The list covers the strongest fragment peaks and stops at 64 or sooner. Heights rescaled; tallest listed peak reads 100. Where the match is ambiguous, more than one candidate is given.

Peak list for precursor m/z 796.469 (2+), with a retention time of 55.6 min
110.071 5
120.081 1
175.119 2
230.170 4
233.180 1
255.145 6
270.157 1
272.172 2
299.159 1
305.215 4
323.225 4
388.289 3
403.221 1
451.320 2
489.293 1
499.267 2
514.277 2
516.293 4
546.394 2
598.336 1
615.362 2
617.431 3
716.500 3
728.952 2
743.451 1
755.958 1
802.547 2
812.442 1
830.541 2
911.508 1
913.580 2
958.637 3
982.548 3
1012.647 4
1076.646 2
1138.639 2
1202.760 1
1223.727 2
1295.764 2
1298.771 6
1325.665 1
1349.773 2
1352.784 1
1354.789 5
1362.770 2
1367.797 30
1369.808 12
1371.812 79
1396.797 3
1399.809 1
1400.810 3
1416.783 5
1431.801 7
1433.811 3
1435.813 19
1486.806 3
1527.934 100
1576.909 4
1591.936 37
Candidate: (+304.21)-KLAVNM(+15.99)VPFPR
Assignment confidence: 0.60
Next best: K(+304.21)LAVNM(+15.99)VPFPR 0.25
The doubt is over which residue is modified.
Observed mass: 1590.923 Da
Identified fragments for the leading candidate:
* 120.08 = immonium F
* 175.12 = y1
* 255.15 = y2-17
* 272.17 = y2
* 305.22 = tag ion
* 489.29 = b6^2+
* 499.27 = y4-17
* 516.29 = y4
* 546.39 = b2
* 598.34 = y5-17
* 615.36 = y5
* 617.43 = b3
* 716.50 = b4
* 802.55 = a5
* 812.44 = y7-64
* 830.54 = b5
* 911.51 = y8-64
* 913.58 = b6-64
* 982.55 = y9-64
* 1012.65 = b7-64
* 1076.65 = b7
* 1399.81 = b10-18
* 1591.94 = precursor

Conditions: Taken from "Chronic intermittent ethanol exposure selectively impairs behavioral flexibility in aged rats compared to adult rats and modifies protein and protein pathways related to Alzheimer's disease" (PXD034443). Species: Rattus norvegicus. Experimental condition: material: hippocampus; time: young adult (8 weeks old at start); tmt mix: ethanol gavage and water gavage rats; fraction: 10. Peptides were produced with trypsin as the protease. The spectra were recorded on Q Exactive HF.